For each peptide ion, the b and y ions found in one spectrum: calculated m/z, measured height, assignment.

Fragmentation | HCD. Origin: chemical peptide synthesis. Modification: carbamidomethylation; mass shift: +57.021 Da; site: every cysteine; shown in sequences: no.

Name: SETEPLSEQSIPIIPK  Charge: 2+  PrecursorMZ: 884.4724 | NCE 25
1524.779 = 7 b14
1450.815 = 2 y13
1411.695 = 3 b13
1321.773 = 50 y12
1224.720 = 3 y11
1201.558 = 17 b11
1111.636 = 19 y10
1088.474 = 3 b10
1024.604 = 12 y9
1001.442 = 6 b9
895.561 = 12 y8
873.384 = 5 b8
776.435 = 4 y14(2+)
767.503 = 8 y7
744.341 = 5 b7
725.911 = 7 y13(2+)
680.471 = 5 y6
661.390 = 100 y12(2+)
657.309 = 8 b6
567.386 = 84 y5
544.225 = 2 b5
447.172 = 17 b4
357.250 = 15 y3
318.130 = 9 b3
244.166 = 69 y2
217.082 = 11 b2
147.113 = 2 y1

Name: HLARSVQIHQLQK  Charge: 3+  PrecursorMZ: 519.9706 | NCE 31
1042.590 = 4 b9
905.532 = 21 b8
792.448 = 11 b7
710.923 = 68 y12(2+)
706.399 = 32 b12(2+)
654.381 = 79 y11(2+)
653.373 = 14 y5
642.370 = 54 b11(2+)
618.862 = 4 y10(2+)
585.828 = 100 b10(2+)
521.799 = 50 b9(2+)
516.314 = 7 y4
453.269 = 18 b8(2+)
396.727 = 21 b7(2+)
388.255 = 7 y3
332.698 = 4 b6(2+)
327.190 = 7 y5(2+)
275.171 = 14 y2
251.150 = 36 b2
147.113 = 54 y1

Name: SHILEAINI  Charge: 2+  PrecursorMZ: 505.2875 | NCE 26
878.473 = 21 b8
764.430 = 57 b7
651.346 = 100 b6
580.309 = 17 b5
451.266 = 8 b4
439.740 = 2 b8(2+)
382.719 = 5 b7(2+)
338.182 = 14 b3
326.177 = 3 b6(2+)
246.145 = 40 y2
225.098 = 6 b2
132.102 = 17 y1

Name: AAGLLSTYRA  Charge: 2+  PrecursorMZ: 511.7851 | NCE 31
951.526 = 2 y9
880.489 = 37 y8
823.467 = 8 y7
710.383 = 99 y6
597.299 = 100 y5
510.267 = 18 y4
467.261 = 1 b9(2+)
426.271 = 4 b5
409.219 = 7 y3
355.695 = 3 y6(2+)
313.187 = 27 b4
246.156 = 3 y2
200.103 = 45 b3
143.081 = 18 b2

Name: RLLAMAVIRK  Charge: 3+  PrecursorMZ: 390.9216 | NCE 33
788.481 = 3 y7
717.444 = 11 y6
656.391 = 19 b6
586.404 = 66 y5
585.354 = 38 b5
515.366 = 43 y4
454.314 = 100 b4
416.298 = 44 y3
383.277 = 35 b3
303.214 = 7 y2
293.705 = 5 y5(2+)
270.192 = 14 b2
258.187 = 6 y4(2+)
208.653 = 2 y3(2+)
147.113 = 31 y1

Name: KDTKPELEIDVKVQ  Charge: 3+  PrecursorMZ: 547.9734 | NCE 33
1268.673 = 8 b11
1169.605 = 8 b10
941.494 = 8 b8
830.462 = 6 y7
812.451 = 8 b7
757.409 = 8 y13(2+)
748.422 = 11 b13(2+)
701.419 = 11 y6
699.896 = 6 y12(2+)
699.367 = 14 b6
698.888 = 6 b12(2+)
634.840 = 31 b11(2+)
588.335 = 17 y5
585.306 = 64 b10(2+)
570.325 = 6 b5
527.793 = 8 b9(2+)
473.308 = 11 y4
473.272 = 11 b4
471.251 = 22 b8(2+)
406.729 = 11 b7(2+)
374.240 = 17 y3
351.213 = 3 y6(2+)
350.187 = 3 b6(2+)
345.177 = 11 b3
246.145 = 17 y2
244.129 = 17 b2
147.076 = 100 y1

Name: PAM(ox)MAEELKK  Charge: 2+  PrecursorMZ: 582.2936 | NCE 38
1066.527 = 27 y9
995.490 = 24 y8
848.455 = 58 y7
776.295 = 20 b7
717.414 = 50 y6
647.253 = 16 b6
646.377 = 24 y5
533.767 = 8 y9(2+)
518.210 = 20 b5
517.334 = 21 y4
498.249 = 11 y8(2+)
447.173 = 20 b4
388.292 = 32 y3
316.133 = 88 b3
275.208 = 58 y2
169.097 = 100 b2
147.113 = 57 y1

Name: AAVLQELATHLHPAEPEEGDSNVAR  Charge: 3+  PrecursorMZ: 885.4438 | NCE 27
1581.838 = 3 b15
1507.677 = 7 y14
1370.618 = 49 y13
1284.706 = 34 b12
1273.566 = 6 y12
1240.606 = 1 b24(2+)
1207.091 = 43 y22(2+)
1202.528 = 12 y11
1155.553 = 1 b22(2+)
1150.549 = 67 y21(2+)
1147.647 = 15 b11
1086.519 = 75 y20(2+)
1073.486 = 79 y10
1055.016 = 7 b20(2+)
1034.563 = 4 b10
1021.998 = 54 y19(2+)
976.433 = 4 y9
968.992 = 3 b18(2+)
965.456 = 57 y18(2+)
929.938 = 43 y17(2+)
904.471 = 4 b17(2+)
897.504 = 3 b9
879.414 = 42 y16(2+)
847.390 = 10 y8
810.884 = 7 y15(2+)
796.456 = 7 b8
791.423 = 63 b15(2+)
754.342 = 18 y14(2+)
726.902 = 15 b14(2+)
725.419 = 6 b7
718.348 = 15 y7
691.383 = 3 b13(2+)
685.813 = 87 y13(2+)
642.857 = 28 b12(2+)
612.335 = 19 b6
601.768 = 3 y11(2+)
546.299 = 24 y5
537.247 = 27 y10(2+)
483.293 = 12 b5
355.234 = 27 b4
246.156 = 1 y2
242.150 = 100 b3
175.119 = 6 y1
143.081 = 12 b2

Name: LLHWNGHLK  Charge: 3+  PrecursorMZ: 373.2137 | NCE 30
891.458 = 3 y7
754.399 = 100 y6
568.320 = 45 y5
550.314 = 3 b4
502.775 = 18 y8(2+)
454.277 = 27 y4
446.233 = 98 y7(2+)
397.256 = 23 y3
377.703 = 2 y6(2+)
364.234 = 19 b3
260.197 = 46 y2
227.642 = 4 y4(2+)
227.175 = 18 b2
199.132 = 3 y3(2+)
147.113 = 85 y1